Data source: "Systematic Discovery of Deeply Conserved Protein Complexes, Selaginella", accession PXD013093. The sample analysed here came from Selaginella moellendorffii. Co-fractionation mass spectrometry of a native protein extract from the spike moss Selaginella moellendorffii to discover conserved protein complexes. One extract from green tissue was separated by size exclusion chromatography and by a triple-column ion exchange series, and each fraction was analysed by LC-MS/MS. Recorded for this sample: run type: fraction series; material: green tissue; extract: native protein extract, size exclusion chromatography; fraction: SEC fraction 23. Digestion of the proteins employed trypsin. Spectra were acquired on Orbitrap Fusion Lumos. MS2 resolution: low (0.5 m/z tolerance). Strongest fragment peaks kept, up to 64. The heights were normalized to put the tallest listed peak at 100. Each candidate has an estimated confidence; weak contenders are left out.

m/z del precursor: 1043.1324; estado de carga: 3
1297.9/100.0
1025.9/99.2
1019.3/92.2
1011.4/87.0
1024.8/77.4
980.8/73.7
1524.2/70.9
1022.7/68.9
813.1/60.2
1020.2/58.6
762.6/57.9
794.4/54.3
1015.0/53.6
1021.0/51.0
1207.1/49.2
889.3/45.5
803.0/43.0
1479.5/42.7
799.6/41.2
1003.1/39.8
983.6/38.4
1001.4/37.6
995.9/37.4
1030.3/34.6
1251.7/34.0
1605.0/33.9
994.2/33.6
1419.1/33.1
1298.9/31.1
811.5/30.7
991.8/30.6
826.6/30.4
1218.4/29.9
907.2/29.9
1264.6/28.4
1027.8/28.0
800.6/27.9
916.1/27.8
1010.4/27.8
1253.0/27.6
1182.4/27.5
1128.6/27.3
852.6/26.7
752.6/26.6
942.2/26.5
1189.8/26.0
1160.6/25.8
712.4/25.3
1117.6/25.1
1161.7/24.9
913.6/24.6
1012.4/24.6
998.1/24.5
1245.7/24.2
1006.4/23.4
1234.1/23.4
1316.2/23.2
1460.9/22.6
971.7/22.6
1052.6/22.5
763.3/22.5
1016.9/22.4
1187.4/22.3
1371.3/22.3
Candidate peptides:
- AVGDEEDSKDAQEETPEPTSSVYSDNLSK, 0.90
PTMs: none
Formula: C128H199N33O58
Backbone bonds with an ion: 8 of 28
Organism: Selaginella moellendorffii
Observed mass: 3126.375 Da
Fragment matches: 826.6 is y(7) | 1297.9 is y(12) | 762.6 is y(14)^2+ | 813.1 is y(15)^2+ | 942.2 is y(17)^2+ | 1479.5 is y(27)^2+ | 1117.6 is b(11) | 1245.7 is b(12) | 752.6 is b(14)^2+ | 803.0 is b(15)^2+ | 916.1 is b(17)^2+ | 1015.0 is b(19)^2+ | 913.6 is b(9)-H2O | 907.2 is b(17)-H2O^2+ | 1006.4 is y(18)^2+ or b(19)-H2O^2+ | 1298.9 is y(12) iso1